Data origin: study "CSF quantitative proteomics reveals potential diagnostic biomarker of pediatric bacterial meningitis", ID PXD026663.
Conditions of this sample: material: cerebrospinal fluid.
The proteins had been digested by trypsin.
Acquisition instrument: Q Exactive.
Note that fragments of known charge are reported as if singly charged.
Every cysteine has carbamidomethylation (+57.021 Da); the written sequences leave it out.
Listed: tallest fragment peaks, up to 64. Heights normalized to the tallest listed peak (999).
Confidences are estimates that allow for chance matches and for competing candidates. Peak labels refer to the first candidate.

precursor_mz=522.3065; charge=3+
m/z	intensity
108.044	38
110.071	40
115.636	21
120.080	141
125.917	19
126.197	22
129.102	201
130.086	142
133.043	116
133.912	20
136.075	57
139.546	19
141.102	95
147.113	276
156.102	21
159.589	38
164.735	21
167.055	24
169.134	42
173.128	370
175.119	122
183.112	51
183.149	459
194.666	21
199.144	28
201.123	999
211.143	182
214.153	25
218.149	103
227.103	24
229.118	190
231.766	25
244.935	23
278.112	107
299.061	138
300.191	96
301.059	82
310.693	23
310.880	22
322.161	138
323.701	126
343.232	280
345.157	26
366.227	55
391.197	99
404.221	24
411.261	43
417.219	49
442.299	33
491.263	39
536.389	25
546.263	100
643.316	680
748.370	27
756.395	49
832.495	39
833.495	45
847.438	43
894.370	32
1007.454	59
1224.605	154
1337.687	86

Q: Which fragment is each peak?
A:
b2: 201.12
y5: 643.32
a2: 173.13
y5^2: 322.16
y1: 175.12
y4: 546.26
b3: 300.19
b2-H2O: 183.11
y3: 417.22
y6: 756.40
int(SPIL): 411.26

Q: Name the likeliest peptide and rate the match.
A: SIVVSPILIPENQR
Match probability: 99%

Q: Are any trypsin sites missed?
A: Missed sites: 0.